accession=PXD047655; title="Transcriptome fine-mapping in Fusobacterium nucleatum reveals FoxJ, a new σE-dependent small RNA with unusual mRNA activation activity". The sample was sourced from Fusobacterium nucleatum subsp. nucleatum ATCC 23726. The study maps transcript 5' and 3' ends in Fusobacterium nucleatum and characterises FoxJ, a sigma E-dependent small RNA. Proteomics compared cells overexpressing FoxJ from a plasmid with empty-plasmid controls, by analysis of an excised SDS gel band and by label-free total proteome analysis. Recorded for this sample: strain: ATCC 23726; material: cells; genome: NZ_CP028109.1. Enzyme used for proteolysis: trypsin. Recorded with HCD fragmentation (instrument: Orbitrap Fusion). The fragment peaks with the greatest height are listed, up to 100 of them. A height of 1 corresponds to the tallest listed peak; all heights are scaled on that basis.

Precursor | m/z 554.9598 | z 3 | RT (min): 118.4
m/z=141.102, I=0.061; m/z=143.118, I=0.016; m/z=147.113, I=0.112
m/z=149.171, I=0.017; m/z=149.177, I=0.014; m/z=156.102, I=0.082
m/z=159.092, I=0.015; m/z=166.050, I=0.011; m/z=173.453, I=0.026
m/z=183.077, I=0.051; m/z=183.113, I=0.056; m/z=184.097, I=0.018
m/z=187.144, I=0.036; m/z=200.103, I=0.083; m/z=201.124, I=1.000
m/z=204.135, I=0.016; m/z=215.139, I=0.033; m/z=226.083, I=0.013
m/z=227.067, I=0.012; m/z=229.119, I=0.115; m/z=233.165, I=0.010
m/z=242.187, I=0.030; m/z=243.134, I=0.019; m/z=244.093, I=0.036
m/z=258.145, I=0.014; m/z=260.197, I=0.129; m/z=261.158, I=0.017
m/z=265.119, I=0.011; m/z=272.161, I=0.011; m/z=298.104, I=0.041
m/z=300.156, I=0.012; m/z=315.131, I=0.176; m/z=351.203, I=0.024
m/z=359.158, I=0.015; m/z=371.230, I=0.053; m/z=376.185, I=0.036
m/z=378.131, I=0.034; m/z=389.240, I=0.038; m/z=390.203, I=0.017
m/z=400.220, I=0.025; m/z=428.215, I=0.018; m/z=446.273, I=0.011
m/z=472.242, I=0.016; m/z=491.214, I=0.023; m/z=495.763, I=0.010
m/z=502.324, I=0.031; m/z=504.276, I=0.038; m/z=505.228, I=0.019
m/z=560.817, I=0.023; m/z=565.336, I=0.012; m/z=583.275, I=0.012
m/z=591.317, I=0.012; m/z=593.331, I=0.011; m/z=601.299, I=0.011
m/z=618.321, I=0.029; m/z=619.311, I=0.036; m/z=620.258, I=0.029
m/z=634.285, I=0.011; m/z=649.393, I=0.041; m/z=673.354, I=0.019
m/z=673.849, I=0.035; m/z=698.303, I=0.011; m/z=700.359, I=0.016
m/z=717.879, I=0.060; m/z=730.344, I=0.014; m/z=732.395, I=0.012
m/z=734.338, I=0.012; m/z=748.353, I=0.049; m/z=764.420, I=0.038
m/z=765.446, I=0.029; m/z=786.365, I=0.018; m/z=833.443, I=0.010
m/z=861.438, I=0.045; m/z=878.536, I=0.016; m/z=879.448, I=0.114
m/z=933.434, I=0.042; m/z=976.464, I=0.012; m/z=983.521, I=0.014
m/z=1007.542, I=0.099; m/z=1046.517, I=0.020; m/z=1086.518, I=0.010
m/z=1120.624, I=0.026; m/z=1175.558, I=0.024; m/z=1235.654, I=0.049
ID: DIAQDIKDDFLELK
Confidence in the match: 0.99
Modified residues: none
Monoisotopic mass: 1661.8512 Da
Matched intensity: 73%
Backbone bonds with an ion: 12 of 13
Source protein: Uncharacterized protein (HMPREF0397_0518, D5RBD3)
Organism: Fusobacterium nucleatum
Measured neutral mass: 1661.858 Da
Order not shown by the fragments: D1-I2
Peaks accounted for: 147.113 = y1+ +K, 260.197 = y2+ +L, 389.240 = y3+ +E, 502.324 = y4+ +L, 649.393 = y5+ +F, 764.420 = y6+ +D, 879.448 = y7+ +D, 1007.542 = y8+ +K, 504.276 = y8++, 1120.624 = y9+ +I, 560.817 = y9++, 1235.654 = y10+ +D, 717.879 = y12++ +AQ, 229.119 = b2+ +DI, 300.156 = b3+ +A, 428.215 = b4+ +Q, 242.187 = y2-H2O+, 371.230 = y3-H2O+, 861.438 = y7-H2O+, 495.763 = y8-NH3++, 673.354 = y11-H2O++, 673.849 = y11-NH3++, 201.124 = a2+, 272.161 = a3+, 400.220 = a4+, 200.103 = int(AQ), 215.139 = int(LE-CO), 233.165 = int(FL-CO), 243.134 = int(LE), 244.093 = int(QD), 261.158 = int(FL), 315.131 = int(AQD), 359.158 = int(KDD), 376.185 = int(DFL), 378.131 = int(DDF), 390.203 = int(FLE), 472.242 = int(DIKD), 491.214 = int(DDFL), 505.228 = int(DFLE)